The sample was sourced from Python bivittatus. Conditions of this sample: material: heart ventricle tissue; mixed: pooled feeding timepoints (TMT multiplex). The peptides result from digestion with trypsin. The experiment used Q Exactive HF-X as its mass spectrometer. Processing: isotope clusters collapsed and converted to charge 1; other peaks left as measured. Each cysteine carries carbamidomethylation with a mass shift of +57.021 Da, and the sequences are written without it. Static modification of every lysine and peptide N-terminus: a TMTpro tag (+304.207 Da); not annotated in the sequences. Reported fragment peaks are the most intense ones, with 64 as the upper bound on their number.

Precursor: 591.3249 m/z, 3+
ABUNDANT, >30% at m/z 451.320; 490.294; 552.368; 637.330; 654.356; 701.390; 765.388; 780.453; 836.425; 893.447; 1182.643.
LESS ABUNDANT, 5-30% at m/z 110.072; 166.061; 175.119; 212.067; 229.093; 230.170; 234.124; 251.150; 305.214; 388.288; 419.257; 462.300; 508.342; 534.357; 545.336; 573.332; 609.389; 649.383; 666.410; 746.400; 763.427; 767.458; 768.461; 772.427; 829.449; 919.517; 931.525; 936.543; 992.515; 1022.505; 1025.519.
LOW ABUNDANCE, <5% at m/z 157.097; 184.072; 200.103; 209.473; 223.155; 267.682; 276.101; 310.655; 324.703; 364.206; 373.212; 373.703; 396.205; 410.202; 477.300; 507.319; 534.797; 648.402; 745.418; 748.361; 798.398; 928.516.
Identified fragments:
y1: 451.320
y2: 552.368
y3: 666.410
y4: 780.453
y6: 936.543
b1: 419.257
b2: 490.294
b3: 637.330
b4: 765.388
b5: 836.425
b6: 893.447
b7: 992.515
y2-H2O: 534.357
y2-H2O²⁺: 267.682
y3-H2O: 648.402
y3-NH3: 649.383
y3-H2O²⁺: 324.703
y4-NH3: 763.427
y6-NH3: 919.517
b3-CH4SO: 573.332
b4-CH4SO: 701.390
b4-NH3: 748.361
b5-CH4SO: 772.427
b6-CH4SO: 829.449
b7-CH4SO: 928.516
a2: 462.300
int GV: 157.097
int QA: 200.103
int NN: 229.093
int M[+15.9949]Q: 276.101
cleaved tag: 305.214
Proposed peptides:
* NAM[+15.9949]QAGVNNTK (99%)
Modifications: oxidation on M3 | Elemental formula: C61[13C]14H128N18[15N]4O24S | Monoisotopic mass: 1770.9544 Da | Mass error: -0.8 ppm | Explained intensity: 70% | Bond coverage: 10 of 10 | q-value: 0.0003 | Measured neutral mass: 1770.953 Da